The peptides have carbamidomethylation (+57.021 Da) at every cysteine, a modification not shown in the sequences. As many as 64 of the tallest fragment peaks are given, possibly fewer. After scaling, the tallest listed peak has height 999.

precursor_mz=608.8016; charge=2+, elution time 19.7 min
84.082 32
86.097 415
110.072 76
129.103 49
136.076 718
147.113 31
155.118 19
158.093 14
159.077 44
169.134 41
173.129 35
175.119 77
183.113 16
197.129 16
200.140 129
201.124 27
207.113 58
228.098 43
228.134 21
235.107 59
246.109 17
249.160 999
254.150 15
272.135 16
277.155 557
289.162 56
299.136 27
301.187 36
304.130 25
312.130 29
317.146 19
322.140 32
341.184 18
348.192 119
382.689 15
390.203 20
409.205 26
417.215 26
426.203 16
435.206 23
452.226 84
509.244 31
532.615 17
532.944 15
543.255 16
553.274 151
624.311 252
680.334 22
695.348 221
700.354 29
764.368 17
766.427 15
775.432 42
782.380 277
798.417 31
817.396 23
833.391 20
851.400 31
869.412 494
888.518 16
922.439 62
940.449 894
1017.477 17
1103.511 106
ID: LYASSAATYGGR (99%)
Share of listed intensity explained: 86%; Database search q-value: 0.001; Species: Photorhabdus laumondii; Order taken from the database: none
Fragment matches: 249.160 a2; 940.449 y10; 136.076 imm(Y); 277.155 b2; 869.412 y9; 86.097 imm(L/I); 782.380 y8; 624.311 y6; 695.348 y7; 553.274 y5; 348.192 b3; 1103.511 y11; 452.226 y4; 175.119 y1; 922.439 y10-H2O; 235.107 int(YA); 207.113 int(YA-CO); 289.162 y3; 159.077 int(AS); 228.098 int(ASS-H2O); 322.140 int(YAS); 851.400 y9-H2O; 417.215 b4-H2O; 304.130 int(YAS-H2O); 317.146 int(ASSA); 246.109 int(ASS); 764.368 y8-H2O; 272.135 y3-NH3; 543.255 y11-H2O++; 426.203 y9-H2O++; 382.689 y8-H2O++; 158.093 y1-NH3

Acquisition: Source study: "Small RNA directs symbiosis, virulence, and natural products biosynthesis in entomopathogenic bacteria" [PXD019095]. Sample origin: Photorhabdus laumondii. Enzyme: trypsin. Instrument: Q Exactive.